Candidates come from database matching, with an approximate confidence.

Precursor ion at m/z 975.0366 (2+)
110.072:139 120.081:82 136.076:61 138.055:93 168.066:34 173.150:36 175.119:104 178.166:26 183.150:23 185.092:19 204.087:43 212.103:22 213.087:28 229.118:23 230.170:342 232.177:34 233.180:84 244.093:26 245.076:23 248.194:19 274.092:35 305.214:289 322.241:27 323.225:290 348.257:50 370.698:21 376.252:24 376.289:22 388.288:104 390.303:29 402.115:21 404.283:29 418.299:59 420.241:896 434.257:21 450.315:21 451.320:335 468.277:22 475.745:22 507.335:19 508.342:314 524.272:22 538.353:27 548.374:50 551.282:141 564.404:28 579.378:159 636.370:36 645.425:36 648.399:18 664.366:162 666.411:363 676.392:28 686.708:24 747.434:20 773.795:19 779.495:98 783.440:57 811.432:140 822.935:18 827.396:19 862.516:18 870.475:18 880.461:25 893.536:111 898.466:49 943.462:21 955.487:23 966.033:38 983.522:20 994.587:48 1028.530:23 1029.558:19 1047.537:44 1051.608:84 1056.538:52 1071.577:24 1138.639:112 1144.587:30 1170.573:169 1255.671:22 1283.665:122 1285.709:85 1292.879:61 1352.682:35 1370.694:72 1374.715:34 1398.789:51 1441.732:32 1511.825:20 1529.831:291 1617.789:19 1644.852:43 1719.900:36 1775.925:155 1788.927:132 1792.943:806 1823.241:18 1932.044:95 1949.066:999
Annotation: y1 +K[TMTpro] at 451.320; y2 +G at 508.342; y3 +A at 579.378; y4 +S at 666.411; y5 +I at 779.495; y6 +N at 893.536; y7 +T at 994.587; y8 +G at 1051.608; y9 +S at 1138.639; y10 +F at 1285.709; y11 +L at 1398.789; y12 +M at 1529.831; b1 +[TMTpro]-N[Deamidated] at 420.241; b2 +M at 551.282; b3 +L at 664.366; b4 +F at 811.432; b5 +S at 898.466; b6 +G at 955.487; b7 +T at 1056.538; b8 +N at 1170.573; b9 +I at 1283.665; b10 +S at 1370.694; b11 +A at 1441.732; y4-H2O at 648.399; y12-H2O at 1511.825; b5-H2O at 880.461; b10-H2O at 1352.682; a3 at 636.370; a4 at 783.440; a5 at 870.475; a9 at 1255.671; precursor-H2O++ at 966.033; precursor at 1949.066; immonium F at 120.081; cleaved tag at 305.214
Plausible peptides:
1. [TMTpro]-N[Deamidated]MLFSGTNISAGK[TMTpro] [99%]
Chemical formula: C73[13C]14H143N17[15N]4O26S
Monoisotopic mass: 1948.0585 Da
Precursor error: +0.1 ppm
Share of listed intensity explained: 59%
Bond coverage: 12 of 12
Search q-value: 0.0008
Species: Python bivittatus

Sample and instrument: Sample: Python bivittatus. Conditions of this sample: material: heart ventricle tissue; mixed: pooled feeding timepoints (TMT multiplex). Digestion enzyme: trypsin. Instrument of acquisition: Q Exactive HF-X. The peak lists were processed by MaxQuant, which moves fragments of known charge to their 1+ m/z.